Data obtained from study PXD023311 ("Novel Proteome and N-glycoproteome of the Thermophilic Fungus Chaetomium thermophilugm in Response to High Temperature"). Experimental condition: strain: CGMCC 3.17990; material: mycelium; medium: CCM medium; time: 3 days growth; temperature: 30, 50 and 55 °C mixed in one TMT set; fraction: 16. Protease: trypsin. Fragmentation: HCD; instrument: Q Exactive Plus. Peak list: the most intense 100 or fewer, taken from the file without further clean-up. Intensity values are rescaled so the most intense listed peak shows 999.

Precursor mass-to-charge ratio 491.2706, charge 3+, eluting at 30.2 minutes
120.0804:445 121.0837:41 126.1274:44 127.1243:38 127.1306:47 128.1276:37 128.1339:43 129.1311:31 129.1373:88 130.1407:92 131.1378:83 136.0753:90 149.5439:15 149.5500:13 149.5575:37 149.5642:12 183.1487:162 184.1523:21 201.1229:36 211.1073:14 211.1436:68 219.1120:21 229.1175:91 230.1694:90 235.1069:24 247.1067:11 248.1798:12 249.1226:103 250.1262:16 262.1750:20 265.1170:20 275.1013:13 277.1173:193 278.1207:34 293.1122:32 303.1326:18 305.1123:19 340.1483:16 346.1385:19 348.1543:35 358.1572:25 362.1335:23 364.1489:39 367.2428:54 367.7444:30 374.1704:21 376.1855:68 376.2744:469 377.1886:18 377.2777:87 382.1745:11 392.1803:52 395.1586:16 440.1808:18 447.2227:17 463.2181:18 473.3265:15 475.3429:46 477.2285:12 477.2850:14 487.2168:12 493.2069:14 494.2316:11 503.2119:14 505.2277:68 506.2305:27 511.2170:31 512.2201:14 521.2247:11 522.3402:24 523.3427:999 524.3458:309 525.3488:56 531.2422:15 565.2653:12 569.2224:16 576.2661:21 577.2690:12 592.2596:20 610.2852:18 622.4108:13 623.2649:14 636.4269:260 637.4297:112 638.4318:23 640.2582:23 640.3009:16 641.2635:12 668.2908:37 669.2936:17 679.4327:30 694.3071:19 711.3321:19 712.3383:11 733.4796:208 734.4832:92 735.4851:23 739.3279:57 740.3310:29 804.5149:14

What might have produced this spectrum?
FEVEYAPLFK[TMT6plex]
Confidence in the match: confident

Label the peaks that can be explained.
523.3427 y2, 376.2744 y1, 120.0804 immonium F, 524.3458 y2 13C, 636.4269 y3, 733.4796 y4, 277.1173 b2, 183.1487 int PL-CO, 637.4297 y3 13C, 249.1226 a2, 130.1407 reporter, 734.4832 y4 13C, 229.1175 int EV, 230.1694 whole tag, 136.0753 immonium Y, 129.1373 reporter, 377.2777 y1 13C, 131.1378 reporter, 211.1436 int PL, 376.1855 b3, 505.2277 b4, 739.3279 b6, 525.3488 y2 13C2, 367.2428 y4^2, 392.1803 int VEY, 127.1306 reporter, 126.1274 reporter, 128.1339 reporter, 121.0837 immonium F 13C, 364.1489 int EYA, 127.1243 reporter, 668.2908 b5, 128.1276 reporter, 201.1229 int EV-CO, 278.1207 b2 13C, 293.1122 int EY, 129.1311 reporter, 367.7444 y4^2 13C, 740.3310 b6 13C, 506.2305 b4 13C, 358.1572 int EVE, 235.1069 int YA, 735.4851 y4 13C2, 638.4318 y3 13C2, 184.1523 int PL-CO 13C, 374.1704 int VEY-H2O, 265.1170 int EY-CO, 262.1750 y2^2, 711.3321 a6, 346.1385 int EYA-H2O, 463.2181 int VEYA, 377.1886 b3 13C, 669.2936 b5 13C, 250.1262 a2 13C, 340.1483 int EVE-H2O, 211.1073 int EV-H2O, 804.5149 y5, 275.1013 int EY-H2O, 487.2168 b4-H2O, 712.3383 a6 13C, 521.2247 int EVEY

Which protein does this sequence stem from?
NADP-dependent oxidoreductase domain-containing protein (CTHT_0073980, G0SI00, Chaetomium thermophilum), residues 207 to 216.

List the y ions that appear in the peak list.
y1, y2, y3, y4 and y5.